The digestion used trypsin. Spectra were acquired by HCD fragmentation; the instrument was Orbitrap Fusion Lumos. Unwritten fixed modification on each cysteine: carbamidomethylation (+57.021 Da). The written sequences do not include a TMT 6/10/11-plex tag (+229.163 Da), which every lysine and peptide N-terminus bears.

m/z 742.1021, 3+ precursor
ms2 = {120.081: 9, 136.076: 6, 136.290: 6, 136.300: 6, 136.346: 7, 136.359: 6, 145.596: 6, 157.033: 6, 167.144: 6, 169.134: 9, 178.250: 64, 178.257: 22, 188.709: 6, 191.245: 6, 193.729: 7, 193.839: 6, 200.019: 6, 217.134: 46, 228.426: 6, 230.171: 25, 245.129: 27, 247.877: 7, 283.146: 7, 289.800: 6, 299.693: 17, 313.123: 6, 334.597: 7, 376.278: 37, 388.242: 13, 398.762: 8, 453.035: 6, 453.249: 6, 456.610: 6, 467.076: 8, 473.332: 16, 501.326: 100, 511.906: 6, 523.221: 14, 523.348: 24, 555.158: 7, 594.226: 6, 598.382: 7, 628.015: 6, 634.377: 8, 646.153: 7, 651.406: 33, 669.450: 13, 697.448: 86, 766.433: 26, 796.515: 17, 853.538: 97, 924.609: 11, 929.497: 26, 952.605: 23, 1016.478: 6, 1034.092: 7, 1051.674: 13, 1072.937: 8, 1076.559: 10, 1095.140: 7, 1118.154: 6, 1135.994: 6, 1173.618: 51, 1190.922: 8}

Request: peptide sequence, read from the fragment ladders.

The precursor has m/z 742.1021 and charge 3+, which gives a neutral mass of 2223.284 Da.

For the y series, read from the C-terminus and start from water plus a proton (19.018):
y1 376.278: +357.260 = K(+229.16)
y2 523.348: +147.070 = F
y3 651.406: +128.058 = Q
y4 766.433: +115.027 = D
y5 929.497: +163.064 = Y
y6 1076.559: +147.062 = F
y7 1173.618: +97.059 = P
From the final y ion to the full peptide (MH+): 1050.67 = a stretch of undetermined residues

b-ion ladder, read starting at the N-terminus, from a single proton (1.007):
b2 388.242: +387.235 = a gap that could be A + S, or G + T, after taking off the terminal +229.16
b3 501.326: +113.084 = L/I
b4 598.382: +97.056 = P
b5 697.448: +99.066 = V
b6 796.515: +99.067 = V
b7 853.538: +57.023 = G
b8 952.605: +99.067 = V
b9 1051.674: +99.069 = V

Combined: <387.235>LPVVGVVPFYDQFK. These steps give only the mass of each gap. L = Leu or Ile.

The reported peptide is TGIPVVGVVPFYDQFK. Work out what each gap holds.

- [+229.1629]-TG: calculated 387.232, observed 387.235
Whole peptide: calculated 2223.271 Da, measured 2223.284.

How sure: 0.99
Assigned peaks: 376.278: y1, 523.348: y2, 651.406: y3, 766.433: y4, 929.497: y5, 1076.559: y6, 1173.618: y7, 388.242: b2, 501.326: b3, 598.382: b4, 697.448: b5, 796.515: b6, 853.538: b7, 952.605: b8, 1051.674: b9, 634.377: y3-NH3, 473.332: a3, 669.450: a5, 924.609: a8, 217.134: PF-CO internal, 245.129: PF internal, 523.221: PFYD internal, 120.081: immonium F, 136.076: immonium Y, 230.171: tag ion